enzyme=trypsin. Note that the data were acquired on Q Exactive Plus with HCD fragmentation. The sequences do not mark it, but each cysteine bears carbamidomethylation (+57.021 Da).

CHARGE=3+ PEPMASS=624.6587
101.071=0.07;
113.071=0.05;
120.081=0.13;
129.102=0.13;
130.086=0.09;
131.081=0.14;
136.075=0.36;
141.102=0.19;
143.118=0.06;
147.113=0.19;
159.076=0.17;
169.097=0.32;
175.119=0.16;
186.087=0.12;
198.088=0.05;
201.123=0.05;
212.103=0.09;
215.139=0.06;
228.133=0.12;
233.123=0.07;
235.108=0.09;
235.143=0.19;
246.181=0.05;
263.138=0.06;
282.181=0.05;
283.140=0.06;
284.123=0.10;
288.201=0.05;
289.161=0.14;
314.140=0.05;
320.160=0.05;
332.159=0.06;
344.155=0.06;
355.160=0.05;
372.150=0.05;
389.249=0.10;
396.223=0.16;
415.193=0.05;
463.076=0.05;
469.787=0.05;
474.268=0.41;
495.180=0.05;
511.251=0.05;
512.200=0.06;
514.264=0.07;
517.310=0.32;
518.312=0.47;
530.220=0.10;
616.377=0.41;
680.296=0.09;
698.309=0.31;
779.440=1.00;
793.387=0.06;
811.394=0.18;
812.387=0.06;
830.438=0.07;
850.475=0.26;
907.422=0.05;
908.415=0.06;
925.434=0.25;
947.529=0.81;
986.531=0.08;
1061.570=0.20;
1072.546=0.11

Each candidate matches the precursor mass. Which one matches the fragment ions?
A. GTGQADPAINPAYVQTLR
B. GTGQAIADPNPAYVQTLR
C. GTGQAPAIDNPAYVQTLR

Select A (GTGQADPAINPAYVQTLR). b and y ions with a match: 17 for A, 15 for B and 15 for C.

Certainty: confident
Peak labels: {"175.119": "y1", "288.201": "y2", "389.249": "y3", "517.310": "y4", "616.377": "y5", "779.440": "y6", "850.475": "y7", "947.529": "y8", "474.268": "y8^2", "1061.570": "y9", "159.076": "b2", "344.155": "b4", "415.193": "b5", "530.220": "b6", "698.309": "b8", "811.394": "b9", "925.434": "b10", "198.088": "b3-H2O", "680.296": "b8-H2O", "793.387": "b9-H2O", "907.422": "b10-H2O", "908.415": "b10-NH3", "131.081": "a2", "141.102": "int(PA-CO)", "169.097": "int(PA)", "186.087": "int(GQ)", "212.103": "int(NP)", "215.139": "int(TL)", "228.133": "int(IN)", "235.108": "int(AY)", "235.143": "int(YV-CO)", "263.138": "int(YV)", "282.181": "int(PAI)", "283.140": "int(NPA)", "284.123": "int(ADP)", "332.159": "int(PAY)", "355.160": "int(ADPA)", "372.150": "int(GQAD)", "396.223": "int(PAIN)", "101.071": "immonium Q", "136.075": "immonium Y"}